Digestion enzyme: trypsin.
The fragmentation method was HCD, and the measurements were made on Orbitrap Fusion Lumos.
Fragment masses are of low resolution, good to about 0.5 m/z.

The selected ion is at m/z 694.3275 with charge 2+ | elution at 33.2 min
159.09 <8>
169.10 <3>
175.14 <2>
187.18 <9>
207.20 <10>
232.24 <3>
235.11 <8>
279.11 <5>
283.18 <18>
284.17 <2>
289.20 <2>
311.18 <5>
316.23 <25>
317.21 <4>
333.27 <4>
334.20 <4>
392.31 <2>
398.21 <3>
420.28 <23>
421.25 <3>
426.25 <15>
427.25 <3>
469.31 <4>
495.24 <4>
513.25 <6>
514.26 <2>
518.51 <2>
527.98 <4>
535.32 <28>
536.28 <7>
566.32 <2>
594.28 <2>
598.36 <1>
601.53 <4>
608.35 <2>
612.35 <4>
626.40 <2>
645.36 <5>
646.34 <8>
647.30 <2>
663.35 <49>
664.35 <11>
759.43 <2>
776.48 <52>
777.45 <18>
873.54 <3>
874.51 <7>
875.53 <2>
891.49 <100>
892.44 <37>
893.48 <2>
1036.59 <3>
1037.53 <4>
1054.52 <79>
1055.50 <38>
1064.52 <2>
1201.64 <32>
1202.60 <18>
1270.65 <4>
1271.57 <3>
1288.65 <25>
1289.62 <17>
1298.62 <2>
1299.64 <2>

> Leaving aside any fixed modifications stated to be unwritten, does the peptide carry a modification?
No reportable modification.

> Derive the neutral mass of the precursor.
(m/z − 1.00728) × 2 = 1386.640 Da.

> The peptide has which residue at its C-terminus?
Arginine [R].

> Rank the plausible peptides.
VSFYDLQDSTGR [very strong]

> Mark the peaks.
159.09 is a2; 169.10 is b2-H2O; 175.14 is y1; 187.18 is b2; 232.24 is y2; 316.23 is b3-H2O or y3-NH3; 333.27 is y3; 334.20 is b3; 420.28 is y4; 421.25 is y4 iso1; 469.31 is a4; 527.98 is y9 2+; 535.32 is y5; 536.28 is y5 iso1; 594.28 is b5-H2O; 601.53 is y10 2+; 612.35 is b5; 645.36 is y6-H2O; 646.34 is y6-NH3; 647.30 is y6-NH3 iso1; 663.35 is y6; 664.35 is y6 iso1; 759.43 is y7-NH3; 776.48 is y7; 777.45 is y7 iso1; 873.54 is y8-H2O; 874.51 is y8-NH3; 875.53 is y8-NH3 iso1; 891.49 is y8; 892.44 is y8 iso1; 1036.59 is y9-H2O; 1054.52 is y9; 1201.64 is y10; 1202.60 is y10 iso1; 1270.65 is y11-H2O; 1288.65 is y11; 1289.62 is y11 iso1